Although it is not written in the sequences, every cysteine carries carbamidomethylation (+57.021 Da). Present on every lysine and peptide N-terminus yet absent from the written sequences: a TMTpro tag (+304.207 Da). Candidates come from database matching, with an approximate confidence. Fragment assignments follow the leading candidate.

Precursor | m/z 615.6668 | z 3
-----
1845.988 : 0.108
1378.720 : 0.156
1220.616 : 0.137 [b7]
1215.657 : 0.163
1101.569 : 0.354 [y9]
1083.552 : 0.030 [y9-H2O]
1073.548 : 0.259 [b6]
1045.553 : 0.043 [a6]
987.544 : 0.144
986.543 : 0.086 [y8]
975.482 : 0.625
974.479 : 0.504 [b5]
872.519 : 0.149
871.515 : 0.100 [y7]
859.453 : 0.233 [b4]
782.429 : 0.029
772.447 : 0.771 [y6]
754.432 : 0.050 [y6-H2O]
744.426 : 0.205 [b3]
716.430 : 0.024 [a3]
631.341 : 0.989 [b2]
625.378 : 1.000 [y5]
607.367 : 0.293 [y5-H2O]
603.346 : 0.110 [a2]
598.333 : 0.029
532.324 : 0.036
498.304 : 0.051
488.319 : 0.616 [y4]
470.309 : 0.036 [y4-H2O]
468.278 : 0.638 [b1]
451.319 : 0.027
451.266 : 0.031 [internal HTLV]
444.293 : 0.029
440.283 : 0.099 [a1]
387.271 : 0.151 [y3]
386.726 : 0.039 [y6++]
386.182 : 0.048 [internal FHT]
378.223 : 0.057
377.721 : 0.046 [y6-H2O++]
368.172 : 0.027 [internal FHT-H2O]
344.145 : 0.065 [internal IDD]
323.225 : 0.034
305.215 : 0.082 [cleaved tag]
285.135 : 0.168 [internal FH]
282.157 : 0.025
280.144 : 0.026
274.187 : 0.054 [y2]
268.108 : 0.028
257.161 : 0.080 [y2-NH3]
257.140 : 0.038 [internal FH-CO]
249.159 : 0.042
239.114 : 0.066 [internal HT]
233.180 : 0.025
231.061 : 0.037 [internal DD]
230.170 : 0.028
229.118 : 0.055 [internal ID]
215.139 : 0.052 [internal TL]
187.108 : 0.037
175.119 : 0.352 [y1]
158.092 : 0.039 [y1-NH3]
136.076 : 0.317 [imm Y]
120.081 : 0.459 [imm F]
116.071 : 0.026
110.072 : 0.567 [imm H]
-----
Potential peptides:
* YYIDDVFHTLVR [99%]
Mods: only the fixed ones | Calculated monoisotopic mass: 1843.9793 Da | Precursor mass error: -0.4 ppm | Matched intensity: 83% | Protein match: small monomeric GTPase (RIT1, A0A9F2QUH6) | Protein positions: 133-144 | Precursor neutral mass: 1843.979 Da

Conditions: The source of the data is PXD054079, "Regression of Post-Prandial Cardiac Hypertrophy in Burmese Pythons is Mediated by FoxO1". The specimen is from Python bivittatus. Sample details: material: heart ventricle tissue; mixed: pooled feeding timepoints (TMT multiplex). The proteins had been digested by trypsin. The instrument in this experiment was Q Exactive HF-X. The peak lists were processed by MaxQuant, which moves fragments of known charge to their 1+ m/z.